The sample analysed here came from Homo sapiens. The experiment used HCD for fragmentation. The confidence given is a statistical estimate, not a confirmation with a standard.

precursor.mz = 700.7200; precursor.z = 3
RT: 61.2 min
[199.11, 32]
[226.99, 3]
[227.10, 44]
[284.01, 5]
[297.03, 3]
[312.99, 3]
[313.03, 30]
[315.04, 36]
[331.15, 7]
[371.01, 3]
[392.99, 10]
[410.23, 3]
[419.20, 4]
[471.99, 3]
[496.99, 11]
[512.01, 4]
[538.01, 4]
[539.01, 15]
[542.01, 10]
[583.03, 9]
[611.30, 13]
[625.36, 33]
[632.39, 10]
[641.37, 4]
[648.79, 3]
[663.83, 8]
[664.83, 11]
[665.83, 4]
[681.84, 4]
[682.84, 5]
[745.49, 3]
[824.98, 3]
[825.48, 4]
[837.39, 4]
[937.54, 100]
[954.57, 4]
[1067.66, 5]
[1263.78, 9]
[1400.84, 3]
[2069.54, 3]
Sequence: PEPQTFHPVLSLLSFLFK (good, 90%)
Modified residues: none; Calculated monoisotopic mass: 2099.1455 Da; Explained intensity: 58%; Organism: Homo sapiens; Neutral mass: 2099.138 Da; Order not fixed by the main ion series: P1-E2, P3-Q4, T5-F6, P8-V9, S11-L13, S14-K18
Annotation:
[199.11, 32] "a2"
[226.99, 3] "?"
[227.10, 44] "b2"
[284.01, 5] "?"
[297.03, 3] "?"
[312.99, 3] "?"
[313.03, 30] "?"
[315.04, 36] "?"
[331.15, 7] "?"
[371.01, 3] "?"
[392.99, 10] "?"
[410.23, 3] "?"
[419.20, 4] "b7 2+"
[471.99, 3] "?"
[496.99, 11] "?"
[512.01, 4] "?"
[538.01, 4] "?"
[539.01, 15] "?"
[542.01, 10] "?"
[583.03, 9] "?"
[611.30, 13] "int PQTFH"
[625.36, 33] "y16 3+"
[632.39, 10] "y11 2+"
[641.37, 4] "y5"
[648.79, 3] "?"
[663.83, 8] "?"
[664.83, 11] "?"
[665.83, 4] "?"
[681.84, 4] "?"
[682.84, 5] "?"
[745.49, 3] "?"
[824.98, 3] "y14 2+"
[825.48, 4] "y14 2+ M+1"
[837.39, 4] "b7"
[937.54, 100] "y16 2+"
[954.57, 4] "y8"
[1067.66, 5] "y9"
[1263.78, 9] "y11"
[1400.84, 3] "y12"
[2069.54, 3] "?"